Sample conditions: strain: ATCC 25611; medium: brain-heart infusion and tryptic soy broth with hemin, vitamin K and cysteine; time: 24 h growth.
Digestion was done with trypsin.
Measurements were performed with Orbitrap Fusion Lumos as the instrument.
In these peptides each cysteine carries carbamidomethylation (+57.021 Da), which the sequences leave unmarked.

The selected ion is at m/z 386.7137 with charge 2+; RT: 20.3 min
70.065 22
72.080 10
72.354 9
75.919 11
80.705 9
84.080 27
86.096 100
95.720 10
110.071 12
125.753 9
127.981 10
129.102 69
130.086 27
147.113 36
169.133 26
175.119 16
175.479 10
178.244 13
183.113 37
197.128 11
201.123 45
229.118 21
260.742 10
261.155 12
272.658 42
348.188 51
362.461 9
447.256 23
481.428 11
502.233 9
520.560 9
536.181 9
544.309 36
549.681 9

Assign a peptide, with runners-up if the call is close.
LDPVSNK
How sure: near certain
Competing matches: none

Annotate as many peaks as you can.
Imm-P: 70.065
Imm-V: 72.080
Imm-K-NH3: 84.080
Imm-L/I: 86.096
y_1-H2O+: 129.102
y_1-NH3+: 130.086
y_1+: 147.113
internal-PV-CO: 169.133
internal-PV: 197.128
a_2+: 201.123
b_2+: 229.118
y_2+: 261.155
y_5++: 272.658
y_3+: 348.188
y_4+: 447.256
y_5+: 544.309

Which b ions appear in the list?
b2.

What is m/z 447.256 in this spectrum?
Assignment for m/z 447.256: y_4+, i.e. the last 4 residues (VSNK), charge 1+.

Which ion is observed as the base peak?
It is Imm-L/I at m/z 86.096: the immonium ion of leucine or isoleucine.